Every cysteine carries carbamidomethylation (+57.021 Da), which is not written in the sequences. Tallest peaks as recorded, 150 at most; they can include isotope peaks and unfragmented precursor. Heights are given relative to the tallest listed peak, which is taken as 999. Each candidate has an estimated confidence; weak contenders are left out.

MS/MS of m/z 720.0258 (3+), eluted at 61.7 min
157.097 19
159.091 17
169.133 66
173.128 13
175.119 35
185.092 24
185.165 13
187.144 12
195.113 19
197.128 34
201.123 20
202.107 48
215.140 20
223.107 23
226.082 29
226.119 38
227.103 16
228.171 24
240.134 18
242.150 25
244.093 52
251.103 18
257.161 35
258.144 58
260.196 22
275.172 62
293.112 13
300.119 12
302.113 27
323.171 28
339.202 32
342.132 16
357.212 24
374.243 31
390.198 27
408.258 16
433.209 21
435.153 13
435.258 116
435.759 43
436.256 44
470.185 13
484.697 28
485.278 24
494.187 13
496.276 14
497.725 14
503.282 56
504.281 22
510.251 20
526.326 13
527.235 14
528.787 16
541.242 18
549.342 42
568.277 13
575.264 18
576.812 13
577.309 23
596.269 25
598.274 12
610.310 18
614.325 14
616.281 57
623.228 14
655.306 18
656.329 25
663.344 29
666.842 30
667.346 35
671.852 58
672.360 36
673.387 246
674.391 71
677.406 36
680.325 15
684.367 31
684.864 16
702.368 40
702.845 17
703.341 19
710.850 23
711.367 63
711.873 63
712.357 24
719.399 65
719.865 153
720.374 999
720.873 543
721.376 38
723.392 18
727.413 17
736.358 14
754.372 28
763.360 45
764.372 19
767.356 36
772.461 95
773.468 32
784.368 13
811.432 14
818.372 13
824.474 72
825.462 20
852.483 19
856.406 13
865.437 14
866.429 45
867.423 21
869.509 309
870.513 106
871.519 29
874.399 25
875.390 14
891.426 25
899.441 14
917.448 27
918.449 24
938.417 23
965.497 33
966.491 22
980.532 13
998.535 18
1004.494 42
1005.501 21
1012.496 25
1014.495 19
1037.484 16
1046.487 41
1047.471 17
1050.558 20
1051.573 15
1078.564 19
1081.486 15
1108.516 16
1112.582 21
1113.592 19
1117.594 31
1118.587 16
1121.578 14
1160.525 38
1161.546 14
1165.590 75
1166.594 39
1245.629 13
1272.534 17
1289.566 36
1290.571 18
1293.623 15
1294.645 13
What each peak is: y2 = 260.196; y3 = 374.243; y4 = 503.282; y6 = 673.387; y7 = 772.461; y8 = 869.509; y8^2 = 435.258; y9 = 998.535; y10 = 1112.582; y12^2 = 702.845; b2 = 228.171; b3 = 357.212; b5 = 667.346; b6 = 754.372; b7 = 917.448; b8 = 1046.487; b9 = 1160.525; b10 = 1289.566; y4-H2O = 485.278; y8-NH3 = 852.483; y9-H2O = 980.532; b3-H2O = 339.202; b6-H2O = 736.358; b7-H2O = 899.441; b10-NH3 = 1272.534; b13-NH3^2 = 763.360; int ENEP = 470.185; int SYEN = 494.187; int PVGIE = 496.276; int KEFY = 568.277; y8^2 iso1 = 435.759; y4 iso1 = 504.281; y6 iso1 = 674.391; y12^2 iso1 = 703.341; y7 iso1 = 773.468; y8 iso1 = 870.513; y8 iso2 = 871.519; b7 iso1 = 918.449; y10 iso1 = 1113.592; b10 iso1 = 1290.571
What it could be: {"VKEFYSYENEPVGIENLK": 0.99}
Precursor error: -3.4 ppm | Explained intensity: 29% | Cleavages seen: 13 of 17 | From protein: Microsomal triglyceride transfer protein large subunit (Mttp, O08601) | Position in protein: 132-149 | Precursor neutral mass: 2157.056 Da | Order taken from the database: V1-K2, F4-Y5, G13-I14, L17-K18

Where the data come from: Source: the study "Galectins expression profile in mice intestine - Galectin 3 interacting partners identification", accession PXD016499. Sample source (organism): Mus musculus. Proteins were cut into peptides with trypsin. Fragmentation method: HCD.